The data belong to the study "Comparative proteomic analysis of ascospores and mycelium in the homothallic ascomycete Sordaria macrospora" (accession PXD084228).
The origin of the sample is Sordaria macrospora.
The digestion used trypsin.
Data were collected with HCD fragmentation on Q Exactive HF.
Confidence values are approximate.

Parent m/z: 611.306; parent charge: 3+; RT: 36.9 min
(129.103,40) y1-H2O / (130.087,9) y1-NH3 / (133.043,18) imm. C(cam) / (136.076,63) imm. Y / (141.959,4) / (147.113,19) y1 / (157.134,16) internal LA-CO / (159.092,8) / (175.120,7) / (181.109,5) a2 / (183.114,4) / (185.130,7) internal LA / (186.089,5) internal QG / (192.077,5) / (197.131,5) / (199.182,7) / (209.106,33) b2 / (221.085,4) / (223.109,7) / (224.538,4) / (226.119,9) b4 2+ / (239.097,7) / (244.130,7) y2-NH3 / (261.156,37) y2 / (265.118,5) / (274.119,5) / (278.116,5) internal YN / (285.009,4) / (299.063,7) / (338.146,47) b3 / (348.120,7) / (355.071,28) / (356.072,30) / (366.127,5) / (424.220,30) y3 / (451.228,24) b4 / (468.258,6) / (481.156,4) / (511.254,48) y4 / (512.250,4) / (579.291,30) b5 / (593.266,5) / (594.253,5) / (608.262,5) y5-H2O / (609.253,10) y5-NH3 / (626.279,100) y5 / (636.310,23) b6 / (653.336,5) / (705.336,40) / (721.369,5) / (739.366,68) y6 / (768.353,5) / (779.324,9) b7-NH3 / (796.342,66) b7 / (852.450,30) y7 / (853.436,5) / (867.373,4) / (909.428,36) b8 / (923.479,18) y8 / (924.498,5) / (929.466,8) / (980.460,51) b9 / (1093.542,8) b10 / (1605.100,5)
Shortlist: {"AHEIQGC(cam)LALLN(deam)SYNK": "confident, 99%"}
Modifications: carbamidomethylation on C7 and deamidation on N12 | Chemical formula: C79H126N22O26S | Backbone bonds with an ion: 14 of 15 | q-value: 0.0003 | Protein: 2-methylcitrate dehydratase (SMACR_01359, A0A8S8ZW27) | Taxon: Sordaria macrospora | Stretches of unproven order: A1-H2